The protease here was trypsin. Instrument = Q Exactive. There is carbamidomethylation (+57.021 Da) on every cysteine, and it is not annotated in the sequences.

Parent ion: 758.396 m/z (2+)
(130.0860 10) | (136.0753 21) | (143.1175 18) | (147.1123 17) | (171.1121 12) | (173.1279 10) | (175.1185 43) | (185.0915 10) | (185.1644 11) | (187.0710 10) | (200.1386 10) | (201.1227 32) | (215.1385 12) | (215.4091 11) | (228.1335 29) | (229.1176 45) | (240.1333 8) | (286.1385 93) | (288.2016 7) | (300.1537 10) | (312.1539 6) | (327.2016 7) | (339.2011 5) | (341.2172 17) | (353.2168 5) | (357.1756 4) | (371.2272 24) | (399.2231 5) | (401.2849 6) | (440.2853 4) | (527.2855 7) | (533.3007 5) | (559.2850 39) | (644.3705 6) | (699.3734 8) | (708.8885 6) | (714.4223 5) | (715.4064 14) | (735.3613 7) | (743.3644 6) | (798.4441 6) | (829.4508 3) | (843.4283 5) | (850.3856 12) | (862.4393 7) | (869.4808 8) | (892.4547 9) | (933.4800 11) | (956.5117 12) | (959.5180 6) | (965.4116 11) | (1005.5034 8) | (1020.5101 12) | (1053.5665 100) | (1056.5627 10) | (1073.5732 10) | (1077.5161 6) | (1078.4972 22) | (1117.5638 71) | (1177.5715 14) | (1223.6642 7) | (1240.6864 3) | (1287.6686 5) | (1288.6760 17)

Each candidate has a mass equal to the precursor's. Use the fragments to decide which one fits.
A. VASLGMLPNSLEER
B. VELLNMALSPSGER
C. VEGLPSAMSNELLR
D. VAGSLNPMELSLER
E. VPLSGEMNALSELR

C, VEGLPSAMSNELLR. Totals of matched b and y ions: 4 for A, 3 for B, 13 for C, 4 for D and 3 for E.

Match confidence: high, 99%
Peaks accounted for:
ion	m/z
y1	175.12
y2	288.20
y3	401.28
y5	644.37
y7	862.44
y8	933.48
y9	1020.51
y10	1117.56
y10 2+	559.29
y12	1287.67
b2	229.12
b3	286.14
b4	399.22
a2	201.12
a4	371.23
internal EGL	300.15
internal NEL	357.18